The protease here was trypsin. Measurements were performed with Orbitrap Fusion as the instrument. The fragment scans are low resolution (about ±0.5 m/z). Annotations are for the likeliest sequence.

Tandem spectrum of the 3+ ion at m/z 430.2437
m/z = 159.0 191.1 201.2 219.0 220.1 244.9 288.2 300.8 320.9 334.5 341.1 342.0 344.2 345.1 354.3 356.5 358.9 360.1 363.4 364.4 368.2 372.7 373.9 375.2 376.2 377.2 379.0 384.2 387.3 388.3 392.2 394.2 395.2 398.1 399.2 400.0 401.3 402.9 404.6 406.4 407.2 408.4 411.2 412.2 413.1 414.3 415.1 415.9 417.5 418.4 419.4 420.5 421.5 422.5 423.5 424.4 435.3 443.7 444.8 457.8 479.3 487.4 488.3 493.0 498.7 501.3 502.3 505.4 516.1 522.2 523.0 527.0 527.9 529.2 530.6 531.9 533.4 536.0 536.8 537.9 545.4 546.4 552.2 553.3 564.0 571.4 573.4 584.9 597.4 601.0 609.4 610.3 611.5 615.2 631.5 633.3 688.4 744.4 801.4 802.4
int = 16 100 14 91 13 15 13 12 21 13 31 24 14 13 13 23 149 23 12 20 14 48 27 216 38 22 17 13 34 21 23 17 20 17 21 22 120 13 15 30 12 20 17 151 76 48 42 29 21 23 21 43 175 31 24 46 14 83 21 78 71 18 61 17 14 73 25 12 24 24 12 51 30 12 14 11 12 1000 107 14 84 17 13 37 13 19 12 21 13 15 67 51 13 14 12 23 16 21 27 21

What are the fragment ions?
375.2 = y3 | 488.3 = y4 | 545.4 = y5 | 479.3 = y8++ | 536.0 = y9++ | 609.4 = y10++ | 219.0 = b2 | 744.4 = b6 | 801.4 = b7 | 401.3 = b7++ | 191.1 = a2 | 376.2 = y3 M+1 | 546.4 = y5 M+1

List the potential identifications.
1) AFLHQFGISLR [confident]

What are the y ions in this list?
y3, y4, y5, y8, y9 and y10.

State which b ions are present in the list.
b2, b6 and b7.